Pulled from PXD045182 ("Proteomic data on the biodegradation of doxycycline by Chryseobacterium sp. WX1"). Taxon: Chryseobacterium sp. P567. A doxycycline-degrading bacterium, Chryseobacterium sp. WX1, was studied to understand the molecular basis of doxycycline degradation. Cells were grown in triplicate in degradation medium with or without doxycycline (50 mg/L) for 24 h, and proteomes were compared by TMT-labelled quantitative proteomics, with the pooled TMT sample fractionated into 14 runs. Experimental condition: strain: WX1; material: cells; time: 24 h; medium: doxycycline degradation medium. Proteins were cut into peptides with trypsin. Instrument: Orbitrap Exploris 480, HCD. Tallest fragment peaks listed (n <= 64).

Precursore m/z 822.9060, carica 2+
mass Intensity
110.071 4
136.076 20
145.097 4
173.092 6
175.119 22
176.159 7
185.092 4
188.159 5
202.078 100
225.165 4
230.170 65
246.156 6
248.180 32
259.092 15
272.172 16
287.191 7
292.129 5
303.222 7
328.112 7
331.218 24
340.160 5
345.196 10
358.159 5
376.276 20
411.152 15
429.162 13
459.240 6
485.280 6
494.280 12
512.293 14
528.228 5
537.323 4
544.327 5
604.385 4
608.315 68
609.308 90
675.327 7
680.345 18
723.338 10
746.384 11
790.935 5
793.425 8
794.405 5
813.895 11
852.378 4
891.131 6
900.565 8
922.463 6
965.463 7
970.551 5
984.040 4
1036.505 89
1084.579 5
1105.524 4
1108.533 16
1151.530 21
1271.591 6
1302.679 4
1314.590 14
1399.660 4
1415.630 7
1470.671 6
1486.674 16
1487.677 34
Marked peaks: 175.119: y1 | 246.156: y2 | 608.315: y5 | 723.338: y6 | 852.378: y7 | 965.463: y8 | 1036.505: y9 | 1151.530: y10 | 1314.590: y11 | 331.218: b1 | 494.280: b2 | 609.308: b3 | 680.345: b4 | 793.425: b5 | 922.463: b6 | 1108.533: b8 | 1271.591: b9 | 1399.660: b10 | 1470.671: b11 | 303.222: a1 | 813.895: parent-H2O^2 | 292.129: int. YQ | 358.159: int. IEN(+0.98) | 136.076: Y immonium | 230.170: whole tag
Interpretation: (+229.16)-TYN(+0.98)AIEN(+0.98)AYQAR (confidence 0.99)
Chemical formula: C69[13C]4H110N17[15N]O25; Precursor mass error: -1.2 ppm; Share of listed intensity explained: 55%; Precursor neutral mass: 1643.797 Da